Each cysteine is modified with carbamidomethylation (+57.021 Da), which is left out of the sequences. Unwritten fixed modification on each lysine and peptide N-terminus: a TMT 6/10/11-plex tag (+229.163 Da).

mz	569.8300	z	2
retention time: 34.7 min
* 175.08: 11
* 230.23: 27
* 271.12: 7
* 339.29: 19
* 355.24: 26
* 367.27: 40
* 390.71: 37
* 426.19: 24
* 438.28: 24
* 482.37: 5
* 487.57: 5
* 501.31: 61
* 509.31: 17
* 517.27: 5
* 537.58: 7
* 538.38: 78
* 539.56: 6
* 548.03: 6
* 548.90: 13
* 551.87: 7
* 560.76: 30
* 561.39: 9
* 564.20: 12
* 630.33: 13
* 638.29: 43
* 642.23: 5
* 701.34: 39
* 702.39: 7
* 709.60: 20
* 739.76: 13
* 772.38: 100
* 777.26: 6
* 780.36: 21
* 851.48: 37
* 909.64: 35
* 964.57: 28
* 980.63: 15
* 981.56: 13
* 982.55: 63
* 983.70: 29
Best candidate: HAAEAAALR
Match confidence: 99%
Other candidates: none in contention
Mods: only the fixed ones; Formula: C46[13C]4H84N15[15N]O14; Error: -0.3 ppm; Share of listed intensity explained: 61%; Bonds covered: 8 of 8; Measured neutral mass: 1137.645 Da; Residues whose order the peaks leave open: none
Annotated peaks:
* 772.38 = y8+
* 501.31 = y5+
* 638.29 = b4+
* 367.27 = b1+
* 701.34 = y7+
* 851.48 = b7+
* 390.71 = b6++
* 560.76 = prec-H2O++
* 964.57 = b8+
* 355.24 = b5++
* 426.19 = b7++
* 438.28 = b2+
* 780.36 = b6+
* 339.29 = a1+
* 509.31 = b3+
* 630.33 = y6+
* 175.08 = y1+
* 271.12 = y2-NH3+
* 702.39 = y7+ 13C

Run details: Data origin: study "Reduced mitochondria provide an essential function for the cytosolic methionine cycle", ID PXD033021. The biological material was derived from Paratrimastix pyriformis. Recorded for this sample: material: cells; tmt channels: differential centrifugation subcellular fractions (LOPIT). The sample was digested using trypsin. Acquired on Orbitrap Fusion with CID. Fragments were measured at unit resolution, so match them within 0.5 m/z.